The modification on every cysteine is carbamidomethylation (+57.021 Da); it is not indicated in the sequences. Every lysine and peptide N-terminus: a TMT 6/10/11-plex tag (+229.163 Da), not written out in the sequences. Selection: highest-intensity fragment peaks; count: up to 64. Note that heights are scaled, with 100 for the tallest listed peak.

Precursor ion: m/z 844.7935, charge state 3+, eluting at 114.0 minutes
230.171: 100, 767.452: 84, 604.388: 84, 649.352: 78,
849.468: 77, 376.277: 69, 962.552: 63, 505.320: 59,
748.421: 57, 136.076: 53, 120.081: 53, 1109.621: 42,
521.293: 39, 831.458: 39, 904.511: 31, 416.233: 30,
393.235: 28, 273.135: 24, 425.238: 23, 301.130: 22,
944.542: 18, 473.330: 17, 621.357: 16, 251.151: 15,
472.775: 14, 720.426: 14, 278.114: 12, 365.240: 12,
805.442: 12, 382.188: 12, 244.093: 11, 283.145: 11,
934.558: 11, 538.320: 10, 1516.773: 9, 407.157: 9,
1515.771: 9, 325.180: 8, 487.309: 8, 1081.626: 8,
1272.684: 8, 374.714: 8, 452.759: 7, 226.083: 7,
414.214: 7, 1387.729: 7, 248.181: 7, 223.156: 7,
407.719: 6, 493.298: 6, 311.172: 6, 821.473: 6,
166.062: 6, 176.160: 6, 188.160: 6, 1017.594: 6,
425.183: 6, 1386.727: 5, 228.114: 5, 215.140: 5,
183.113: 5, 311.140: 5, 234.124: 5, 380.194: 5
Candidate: YQQVTLFYNELHYVEK
Estimated confidence: 99%
Other candidates: none found
Mods: only the fixed ones | Theoretical neutral mass: 2531.3466 Da | Precursor error: +4.8 ppm | Intensity explained: 87% | Bonds covered: 15 of 15 | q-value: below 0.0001 | From protein: Formin-like protein 2 (Fmnl2, A2APV2) | Taxon: Mus musculus | Precursor neutral mass: 2531.359 Da
Fragment annotation:
mz,ion
120.081,F immonium
136.076,Y immonium
215.140,internal TL
223.156,internal LH-CO
226.083,internal NE-H2O
230.171,intact tag
244.093,internal NE
251.151,internal LH
273.135,internal HY-CO
278.114,internal YN
283.145,internal FY-CO
301.130,internal HY
311.140,internal FY
365.240,a1
376.277,y1
380.194,internal ELH
393.235,b1
407.157,internal YNE
414.214,internal LHY
425.183,internal FYN
452.759,y5(2+)
487.309,y2-H2O
493.298,a2
505.320,y2
521.293,b2
604.388,y3
621.357,a3
649.352,b3
720.426,a4
748.421,b4
767.452,y4
821.473,a5
831.458,b5-H2O
849.468,b5
904.511,y5
934.558,a6
944.542,b6-H2O
962.552,b6
1017.594,y6
1081.626,a7
1109.621,b7
1272.684,b8
1386.727,b9
1387.729,b9 13C
1515.771,b10
1516.773,b10 13C

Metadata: Source species: Mus musculus. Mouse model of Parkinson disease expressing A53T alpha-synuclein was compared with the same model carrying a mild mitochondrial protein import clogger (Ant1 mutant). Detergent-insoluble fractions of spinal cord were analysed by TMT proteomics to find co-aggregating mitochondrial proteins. The sample: material: spinal cord, Triton X-100 insoluble fraction; extract: 0.5% Triton X-100 insoluble fraction. The digest was prepared with trypsin. Source instrument: Orbitrap Fusion Lumos.